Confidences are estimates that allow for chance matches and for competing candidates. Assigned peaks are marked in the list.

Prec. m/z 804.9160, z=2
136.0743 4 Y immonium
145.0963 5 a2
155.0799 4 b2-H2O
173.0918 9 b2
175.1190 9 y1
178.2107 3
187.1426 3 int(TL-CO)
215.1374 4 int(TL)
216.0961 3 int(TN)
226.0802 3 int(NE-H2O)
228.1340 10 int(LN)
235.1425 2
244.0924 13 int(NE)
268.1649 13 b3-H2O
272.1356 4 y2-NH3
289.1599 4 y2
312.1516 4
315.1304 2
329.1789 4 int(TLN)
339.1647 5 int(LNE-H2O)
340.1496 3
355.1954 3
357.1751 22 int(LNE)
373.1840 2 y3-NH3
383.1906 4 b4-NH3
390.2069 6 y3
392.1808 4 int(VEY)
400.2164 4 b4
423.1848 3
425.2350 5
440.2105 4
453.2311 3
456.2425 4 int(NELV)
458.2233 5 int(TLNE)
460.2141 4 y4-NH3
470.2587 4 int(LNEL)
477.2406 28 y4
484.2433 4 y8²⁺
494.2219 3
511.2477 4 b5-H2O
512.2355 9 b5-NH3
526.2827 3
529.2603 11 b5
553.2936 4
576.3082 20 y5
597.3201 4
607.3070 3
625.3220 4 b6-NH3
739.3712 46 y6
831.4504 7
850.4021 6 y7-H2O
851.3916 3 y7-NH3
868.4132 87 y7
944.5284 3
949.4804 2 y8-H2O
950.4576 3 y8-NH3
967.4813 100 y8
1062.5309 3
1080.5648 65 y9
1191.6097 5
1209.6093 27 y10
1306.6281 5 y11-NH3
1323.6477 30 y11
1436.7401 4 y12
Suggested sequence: ATLNELVEYVSTNR (confidence 0.99)
Molecular formula: C69H113N19O25; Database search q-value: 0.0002; Measured neutral mass: 1607.817 Da; Order taken from the database: A1-T2

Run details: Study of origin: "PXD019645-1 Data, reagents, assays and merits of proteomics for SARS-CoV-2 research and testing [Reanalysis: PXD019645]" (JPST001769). Digestion was done with trypsin. Source instrument: Orbitrap Fusion Lumos.